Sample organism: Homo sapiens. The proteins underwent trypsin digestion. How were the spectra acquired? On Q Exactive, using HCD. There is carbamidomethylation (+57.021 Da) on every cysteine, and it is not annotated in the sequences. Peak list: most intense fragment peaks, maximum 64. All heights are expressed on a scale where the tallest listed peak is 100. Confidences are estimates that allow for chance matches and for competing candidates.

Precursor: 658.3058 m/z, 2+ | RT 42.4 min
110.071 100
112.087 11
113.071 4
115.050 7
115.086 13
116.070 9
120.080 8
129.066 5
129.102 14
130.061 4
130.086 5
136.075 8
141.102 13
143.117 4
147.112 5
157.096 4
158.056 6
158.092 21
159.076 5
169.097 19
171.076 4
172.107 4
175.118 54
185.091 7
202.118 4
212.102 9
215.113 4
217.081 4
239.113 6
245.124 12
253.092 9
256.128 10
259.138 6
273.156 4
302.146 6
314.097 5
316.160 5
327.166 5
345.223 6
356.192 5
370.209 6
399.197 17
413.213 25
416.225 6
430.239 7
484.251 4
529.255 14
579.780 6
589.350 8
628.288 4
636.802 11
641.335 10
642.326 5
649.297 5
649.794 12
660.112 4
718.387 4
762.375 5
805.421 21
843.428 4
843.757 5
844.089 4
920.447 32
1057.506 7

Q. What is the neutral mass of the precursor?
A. The expression (m/z − 1.00728) × 2 evaluates to 1314.597 Da.

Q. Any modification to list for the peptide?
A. Yes, report carbamylation on the N-terminus.

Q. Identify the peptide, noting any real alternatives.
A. [Carbamyl]-NTHDSEMLGLR
Reliability: 0.85

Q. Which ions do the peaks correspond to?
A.
175.118  y1
345.223  y3
589.350  y5
718.387  y6
805.421  y7
920.447  y8
1057.506  y9
529.255  y9++
579.780  y10++
158.056  b1
158.092  y1-NH3
130.061  a1
649.297  precursor-H2O++
649.794  precursor-NH3++
217.081  internal-SE
239.113  internal-TH
253.092  internal-HD
110.071  imm H
112.087  imm R-NH3